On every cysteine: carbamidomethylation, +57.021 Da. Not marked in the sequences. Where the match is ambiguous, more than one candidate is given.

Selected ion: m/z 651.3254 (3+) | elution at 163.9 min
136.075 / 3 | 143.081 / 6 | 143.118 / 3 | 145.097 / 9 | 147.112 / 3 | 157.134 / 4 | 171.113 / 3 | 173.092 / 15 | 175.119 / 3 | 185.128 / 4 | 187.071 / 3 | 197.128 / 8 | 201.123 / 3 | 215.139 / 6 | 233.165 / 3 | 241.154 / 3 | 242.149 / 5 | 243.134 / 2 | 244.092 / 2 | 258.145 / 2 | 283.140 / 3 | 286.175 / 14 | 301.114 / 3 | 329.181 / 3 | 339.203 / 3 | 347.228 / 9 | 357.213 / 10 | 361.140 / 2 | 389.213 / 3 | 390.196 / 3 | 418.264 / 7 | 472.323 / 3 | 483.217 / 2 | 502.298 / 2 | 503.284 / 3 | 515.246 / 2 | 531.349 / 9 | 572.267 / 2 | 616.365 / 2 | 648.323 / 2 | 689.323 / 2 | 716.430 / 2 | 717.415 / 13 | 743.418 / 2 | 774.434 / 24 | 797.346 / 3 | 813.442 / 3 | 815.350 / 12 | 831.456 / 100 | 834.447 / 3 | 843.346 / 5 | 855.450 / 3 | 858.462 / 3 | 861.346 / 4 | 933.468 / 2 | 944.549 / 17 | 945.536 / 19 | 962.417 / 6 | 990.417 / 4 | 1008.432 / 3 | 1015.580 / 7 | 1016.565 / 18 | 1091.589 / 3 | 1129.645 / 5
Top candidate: unassigned
Measured neutral mass: 1950.954 Da

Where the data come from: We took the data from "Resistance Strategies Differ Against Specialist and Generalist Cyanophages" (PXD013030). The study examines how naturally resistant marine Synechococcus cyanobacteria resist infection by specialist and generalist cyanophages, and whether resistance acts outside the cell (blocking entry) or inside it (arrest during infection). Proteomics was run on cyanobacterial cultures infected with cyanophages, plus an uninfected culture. Sample conditions: organism: Synechococcus; treatment: cyanophage infection. The enzyme used for digestion was trypsin. Instrument and fragmentation method: Q Exactive, HCD.